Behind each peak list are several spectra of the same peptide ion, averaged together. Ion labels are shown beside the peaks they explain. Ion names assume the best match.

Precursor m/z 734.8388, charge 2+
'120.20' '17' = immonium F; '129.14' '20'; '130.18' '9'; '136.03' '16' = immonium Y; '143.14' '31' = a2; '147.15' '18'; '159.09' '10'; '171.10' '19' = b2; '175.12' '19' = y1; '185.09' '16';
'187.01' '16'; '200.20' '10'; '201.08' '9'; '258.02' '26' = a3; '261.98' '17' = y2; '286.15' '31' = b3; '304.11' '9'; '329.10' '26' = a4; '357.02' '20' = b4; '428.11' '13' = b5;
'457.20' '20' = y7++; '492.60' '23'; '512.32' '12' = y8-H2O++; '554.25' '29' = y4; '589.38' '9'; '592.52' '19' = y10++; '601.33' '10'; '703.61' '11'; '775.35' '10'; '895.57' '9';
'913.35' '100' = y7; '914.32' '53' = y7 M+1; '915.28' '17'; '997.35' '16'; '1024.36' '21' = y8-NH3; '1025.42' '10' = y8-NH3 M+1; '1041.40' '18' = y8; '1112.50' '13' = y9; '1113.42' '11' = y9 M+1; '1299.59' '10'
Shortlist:
#1 AVDAAQPFDYESR (confidence 99%)
Formula: C64H93N17O23 | Calculated mass: 1467.6630 Da | Backbone bonds with an ion: 8 of 12 | Order not shown by the fragments: A1-V2, P7-D9, Y10-E11

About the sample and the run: This one is from Zea mays. Fragment ions were generated by HCD. Fragments were measured at unit resolution, so match them within 0.5 m/z.